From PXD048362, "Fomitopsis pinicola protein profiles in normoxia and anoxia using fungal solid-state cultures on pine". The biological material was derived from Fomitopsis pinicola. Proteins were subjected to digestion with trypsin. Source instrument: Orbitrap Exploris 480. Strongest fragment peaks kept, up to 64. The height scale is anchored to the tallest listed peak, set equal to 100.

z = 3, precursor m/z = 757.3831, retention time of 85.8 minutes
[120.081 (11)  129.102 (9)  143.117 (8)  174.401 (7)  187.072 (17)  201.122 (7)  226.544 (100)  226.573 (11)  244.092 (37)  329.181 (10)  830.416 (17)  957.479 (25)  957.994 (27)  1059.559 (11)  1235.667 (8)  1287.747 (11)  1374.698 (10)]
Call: DAGIPIDDVSDITKAPEMLGGR, 0.90
Chemical formula: C96H160N26O35S
Error: +0.6 ppm
Explained intensity: 36%
Backbone bonds with an ion: 6 of 21
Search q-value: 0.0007
Source protein: MGS-like domain-containing protein (FOMPIDRAFT_1060110, S8ECN6)
Neutral mass: 2269.127 Da
Interpreted peaks: b_2 = 187.07, b_3 = 244.09, y_8 = 830.42, y_18++ = 957.48, y_10 = 1059.56, y_13 = 1374.70